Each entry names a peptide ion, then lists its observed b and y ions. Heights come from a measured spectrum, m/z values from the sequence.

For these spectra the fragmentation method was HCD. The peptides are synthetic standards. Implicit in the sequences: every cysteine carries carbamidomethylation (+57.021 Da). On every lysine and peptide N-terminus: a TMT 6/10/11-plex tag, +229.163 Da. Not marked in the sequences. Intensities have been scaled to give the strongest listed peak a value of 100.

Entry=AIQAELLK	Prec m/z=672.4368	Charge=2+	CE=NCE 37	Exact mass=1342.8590
            peak_mz  relative abundance          Annotation
===========================================================
            301.207                 100                 b1+
            376.276                  70                 y1+
            414.291                  59                 b2+
            489.360                  40                 y2+
            542.350                  57                 b3+
            602.444                  35                 y3+
            613.387                  29                 b4+
            731.486                  25                 y4+
            742.430                  69                 b5+
            802.524                  36                 y5+
            855.514                  43                 b6+
            930.582                  29                 y6+
            968.598                  21                 b7+
           1043.666                  21                 y7+

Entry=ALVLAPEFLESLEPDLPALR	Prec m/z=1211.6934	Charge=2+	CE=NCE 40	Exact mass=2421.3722
            peak_mz  relative abundance          Annotation
===========================================================
            175.119                  20                 y1+
            288.203                   3                 y2+
            301.207                  64                 b1+
            359.240                   1                 y3+
            414.291                  96                 b2+
            456.293                  21                 y4+
            513.360                  95                 b3+
            569.377                 100                 y5+
            626.444                  56                 b4+
            684.404                   1                 y6+
            697.481                  28                 b5+
            781.457                  27                 y7+
            910.499                   2                 y8+
            923.576                   5                 b7+
           1023.583                   2                 y9+
           1070.645                   2                 b8+
           1110.615                   8                y10+
           1239.658                   3                y11+
           1352.742                   2                y12+
           1499.810                   4                y13+
           1628.853                   1                y14+
           1725.906                  13                y15+
           1796.943                   5                y16+
           1910.027                   4                y17+

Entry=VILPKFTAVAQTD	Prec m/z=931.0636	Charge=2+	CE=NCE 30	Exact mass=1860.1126
            peak_mz  relative abundance          Annotation
===========================================================
            134.045                   3                 y1+
            235.092                   3                 y2+
            329.239                  36                 b1+
            363.151                   4                 y3+
            434.188                   2                 y4+
            442.323                  33                 b2+
            533.257                   2                 y5+
            555.407                  48                 b3+
            578.897                   9                b6++
            629.420                  17                b7++
            664.939                  50                b8++
            714.473                  93                b9++
            749.992                  75               b10++
            814.021                 100               b11++
            864.545                  39               b12++
           1009.717                   2                 b5+
           1156.786                   2                 b6+
           1257.833                   3                 b7+
           1306.720                  31                y10+
           1328.871                   4                 b8+
           1419.804                   9                y11+
           1427.939                   6                 b9+
           1498.976                   5                b10+
           1532.889                   9                y12+

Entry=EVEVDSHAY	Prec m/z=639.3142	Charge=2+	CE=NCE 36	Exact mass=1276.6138
            peak_mz  relative abundance          Annotation
===========================================================
            182.081                   4                 y1+
            253.118                   2                 y2+
            359.213                   9                 b1+
            390.177                   5                 y3+
            458.281                  10                 b2+
            477.209                   5                 y4+
            513.259                  15                b7++
            548.777                   6                b8++
            587.324                  33                 b3+
            686.392                  16                 b4+
            801.419                  94                 b5+
            888.451                 100                 b6+
           1025.510                   1                 b7+

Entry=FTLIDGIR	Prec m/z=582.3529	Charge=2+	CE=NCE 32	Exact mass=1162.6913
            peak_mz  relative abundance          Annotation
===========================================================
            175.119                  22                 y1+
            345.224                 100                 y3+
            377.239                  10                 b1+
            460.251                   2                 y4+
            478.286                   7                 b2+
            573.336                  13                 y5+
            591.370                  15                 b3+
            686.420                   3                 y6+
            704.454                  10                 b4+
            787.467                  11                 y7+
            819.481                  72                 b5+
            876.503                  19                 b6+
            989.587                   7                 b7+

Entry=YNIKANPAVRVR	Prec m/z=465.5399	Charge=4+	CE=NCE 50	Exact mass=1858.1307
            peak_mz  relative abundance          Annotation
===========================================================
            175.119                  82                 y1+
            215.648                   2                y3++
            265.182                   3                y4++
            274.187                  30                 y2+
            300.701                   2                y5++
            349.227                  19                y6++
            393.234                  47                 b1+
            406.248                   3                y7++
            430.288                   3                 y3+
            441.767                   2                y8++
            489.313                  35                b4++
            507.276                 100                 b2+
            524.831                  10                b5++
            529.357                   3                 y4+
            581.853                  12                b6++
            600.394                   3                 y5+
            620.361                  15                 b3+
            697.447                  10                 y6+
            793.483                   1               b10++
            811.490                   2                 y7+
            882.527                   4                 y8+

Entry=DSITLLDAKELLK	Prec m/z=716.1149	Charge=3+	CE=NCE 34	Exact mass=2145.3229
            peak_mz  relative abundance          Annotation
===========================================================
            345.197                   8                 b1+
            376.276                  13                 y1+
            432.229                   4                 b2+
            489.360                   6                 y2+
            545.313                   6                 b3+
            580.394                 100                y6++
            602.444                   7                 y3+
            637.908                   7                y7++
            646.361                   6                 b4+
            694.450                   7                y8++
            708.429                  12                b9++
            731.486                   7                 y4+
            759.445                   6                 b5+
            772.950                  10               b10++
            801.516                   9               y10++
            829.492                   7               b11++
            858.058                   3               y11++
            872.529                   4                 b6+
            886.034                   7               b12++
            901.574                   5               y12++
            987.556                  23                 b7+

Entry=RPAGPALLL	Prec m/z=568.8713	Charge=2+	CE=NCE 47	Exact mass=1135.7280
            peak_mz  relative abundance          Annotation
===========================================================
            132.102                  10                 y1+
            245.186                  16                 y2+
            306.195                  28                b4++
            354.721                  80                b5++
            386.271                  38                 b1+
            390.240                 100                b6++
            446.782                  20                b7++
            503.324                   2                b8++
            526.360                   4                 y5+
            554.361                   4                 b3+
            583.381                   4                 y6+
            611.383                  14                 b4+
            708.435                  12                 b5+
            751.471                  72                 y8+
            779.473                  46                 b6+
            892.557                   8                 b7+

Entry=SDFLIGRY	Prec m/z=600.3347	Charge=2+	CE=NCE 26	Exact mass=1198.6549
            peak_mz  relative abundance          Annotation
===========================================================
            182.081                   9                 y1+
            317.202                   8                 b1+
            395.204                   6                 y3+
            432.229                 100                 b2+
            508.288                   5                 y4+
            509.798                  68                b7++
            579.298                  23                 b3+
            692.382                  63                 b4+
            768.440                  94                 y6+
            805.466                  44                 b5+
            862.487                  15                 b6+
            883.467                   8                 y7+

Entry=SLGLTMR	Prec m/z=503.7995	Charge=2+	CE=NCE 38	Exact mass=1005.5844
            peak_mz  relative abundance          Annotation
===========================================================
            175.119                 100                 y1+
            306.159                  10                 y2+
            317.202                  29                 b1+
            407.207                   6                 y3+
            430.286                  17                 b2+
            487.308                  71                 b3+
            520.291                   4                 y4+
            577.313                  16                 y5+
            600.392                  78                 b4+
            690.397                  15                 y6+
            701.440                  61                 b5+
            832.480                  16                 b6+

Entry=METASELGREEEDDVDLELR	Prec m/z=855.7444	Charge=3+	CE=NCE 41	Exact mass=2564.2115
            peak_mz  relative abundance          Annotation
===========================================================
            175.119                  81                 y1+
            288.203                 100                 y2+
            361.211                  21                 b1+
            417.246                   6                 y3+
            490.253                  29                 b2+
            530.330                  82                 y4+
            591.301                  23                 b3+
            602.813                   7                b9++
            645.357                   9                 y5+
            662.338                  26                 b4+
            667.335                   2               b10++
            731.856                   5               b11++
            744.425                  32                 y6+
            749.370                  23                 b5+
            787.868                   2               y13++
            796.377                   5               b12++
            844.410                   7               y14++
            853.891                  20               b13++
            859.452                  20                 y7+
            878.413                  36                 b6+
            911.404                  41               b14++
            952.448                   1               y16++
            960.938                   3               b15++
            974.479                  10                 y8+
            987.966                   1               y17++
            991.497                   8                 b7+
           1018.452                  33               b16++
           1038.490                   2               y18++
           1048.518                   5                 b8+
           1074.994                   2               b17++
           1103.011                   2               y19++
           1103.521                   9                 y9+
           1139.515                   2               b18++
           1232.564                   6                y10+
           1361.607                   5                y11+

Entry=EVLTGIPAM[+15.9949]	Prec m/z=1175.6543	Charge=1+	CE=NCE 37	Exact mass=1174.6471
            peak_mz  relative abundance          Annotation
===========================================================
            166.053                   5                 y1+
            237.090                   5                 y2+
            334.143                  12                 y3+
            359.213                  45                 b1+
            458.281                  56                 b2+
            571.365                  43                 b3+
            672.413                  38                 b4+
            729.434                 100                 b5+
            842.518                  17                 b6+